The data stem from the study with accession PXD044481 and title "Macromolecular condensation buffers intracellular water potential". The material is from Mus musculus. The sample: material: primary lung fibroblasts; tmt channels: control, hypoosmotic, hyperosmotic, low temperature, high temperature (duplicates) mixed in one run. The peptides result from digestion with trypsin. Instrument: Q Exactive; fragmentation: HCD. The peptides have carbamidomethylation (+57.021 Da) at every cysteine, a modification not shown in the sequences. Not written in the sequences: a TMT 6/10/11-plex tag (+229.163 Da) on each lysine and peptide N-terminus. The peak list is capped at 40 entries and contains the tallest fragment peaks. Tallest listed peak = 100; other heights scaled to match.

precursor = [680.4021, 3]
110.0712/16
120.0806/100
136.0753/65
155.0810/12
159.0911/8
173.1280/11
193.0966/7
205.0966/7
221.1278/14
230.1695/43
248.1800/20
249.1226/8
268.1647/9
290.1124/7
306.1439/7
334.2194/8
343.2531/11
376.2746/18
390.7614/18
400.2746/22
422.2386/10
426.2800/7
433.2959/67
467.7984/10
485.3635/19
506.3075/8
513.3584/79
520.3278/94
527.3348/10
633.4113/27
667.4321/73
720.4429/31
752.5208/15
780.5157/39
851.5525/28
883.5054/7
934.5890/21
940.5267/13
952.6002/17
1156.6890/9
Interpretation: LGLPGLATFGYSLSGK - confident
Molecular formula: C90[13C]8H157N19[15N]2O25; Precursor mass error: -1.2 ppm; Matched intensity: 86%; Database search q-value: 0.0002; Source protein: Integrin alpha-3 (Itga3, Q62470); Position in protein: 423-438; Precursor neutral mass: 2038.184 Da
Interpreted peaks: 120.0806 -> imm F, 136.0753 -> imm Y, 155.0810 -> int. PG, 205.0966 -> int. FG, 221.1278 -> int. TF-CO, 230.1695 -> whole tag, 249.1226 -> int. TF, 268.1647 -> int. GLP, 306.1439 -> int. TFG, 343.2531 -> b1, 376.2746 -> y1, 400.2746 -> b2, 433.2959 -> y2, 485.3635 -> a3, 513.3584 -> b3, 520.3278 -> y3, 633.4113 -> y4, 667.4321 -> b5, 720.4429 -> y5, 752.5208 -> a6, 780.5157 -> b6, 851.5525 -> b7, 883.5054 -> y6, 934.5890 -> b8-H2O, 940.5267 -> y7, 952.6002 -> b8, 1156.6890 -> b10